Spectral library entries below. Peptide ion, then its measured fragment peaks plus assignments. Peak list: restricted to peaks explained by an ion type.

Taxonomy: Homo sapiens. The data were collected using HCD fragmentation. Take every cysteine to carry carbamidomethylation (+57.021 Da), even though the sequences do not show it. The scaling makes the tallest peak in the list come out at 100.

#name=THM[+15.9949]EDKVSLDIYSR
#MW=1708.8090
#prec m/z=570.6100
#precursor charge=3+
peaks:
1080.611; 2 y(9)+
952.504; 19 y(8)+
853.440; 100 y(7)+
835.430; 9 y(7)-H2O+
766.408; 27 y(6)+
758.314; 8 b(6)+
694.316; 6 b(6)-CH4SO+
653.325; 75 y(5)+
630.221; 17 b(5)+
598.318; 2 y(10)++
566.221; 9 b(5)-CH4SO+
538.299; 74 y(4)+
520.284; 2 y(4)-H2O+
520.207; 5 int M[+15.9949]EDK
515.191; 5 b(4)+
451.193; 1 b(4)-CH4SO+
425.215; 33 y(3)+
420.189; 2 b(7)-H2O++
408.186; 8 y(3)-NH3+
392.113; 5 int M[+15.9949]ED
386.148; 7 b(3)+
343.198; 2 int DKV
322.150; 7 b(3)-CH4SO+
316.149; 6 int SLD
277.085; 6 int M[+15.9949]E
262.151; 7 y(2)+
259.075; 2 int M[+15.9949]E-H2O
245.124; 7 y(2)-NH3+
244.129; 6 int DK
239.114; 74 b(2)+
229.118; 2 int LD
221.103; 11 b(2)-H2O+
211.119; 5 a(2)+
201.123; 9 int SL
175.119; 13 y(1)+
173.128; 15 int SL-CO
158.092; 3 y(1)-NH3+
136.076; 2 imm(Y)
110.072; 13 imm(H)
//
Certainty: 0.99

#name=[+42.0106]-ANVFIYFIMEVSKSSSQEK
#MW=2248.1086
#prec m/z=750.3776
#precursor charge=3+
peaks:
1352.685; 17 y(12)+
1239.593; 46 y(11)+
1108.557; 41 y(10)+
979.499; 17 y(9)+
962.489; 100 y(9)-NH3+
961.983; 52 y(16)++
888.448; 25 y(15)++
880.442; 48 y(8)+
831.908; 79 y(14)++
676.844; 16 y(12)++
665.313; 16 y(6)+
620.807; 16 y(11)++ isotope
620.303; 14 y(11)++
474.235; 20 b(4)+
424.225; 48 int FIY
327.168; 77 b(3)+
311.140; 14 int YF
299.172; 63 a(3)+
261.161; 14 int FI
258.144; 8 y(2)-H2O+
247.146; 10 int VF
233.165; 15 int FI-CO
228.099; 93 b(2)+
214.119; 15 int NV
186.125; 11 int NV-CO
147.114; 15 y(1)+
136.076; 94 imm(Y)
129.103; 13 y(1)-H2O+
120.082; 64 imm(F)
114.056; 21 b(1)+
//
Certainty: 0.99

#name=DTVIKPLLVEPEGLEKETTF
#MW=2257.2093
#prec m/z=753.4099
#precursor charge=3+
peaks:
1150.567; 82 y(10)+
1108.674; 47 b(10)+
1053.509; 20 y(9)+
979.630; 32 b(9)+
924.467; 46 y(8)+
880.554; 65 b(8)+
767.467; 19 b(7)+
625.318; 23 y(5)+
575.786; 100 y(10)++
552.337; 26 int PLLVE
526.251; 17 int PEGLE
452.323; 17 int IKPL
429.237; 21 b(4)+
423.298; 17 int PLLV
324.228; 10 int PLL
316.150; 51 b(3)+
300.155; 18 int EGL
298.139; 54 b(3)-H2O+
284.124; 26 int PEG
267.134; 22 y(2)+
217.082; 23 b(2)+
199.072; 18 b(2)-H2O+
189.087; 18 a(2)+
166.086; 43 y(1)+
//
Certainty: 0.99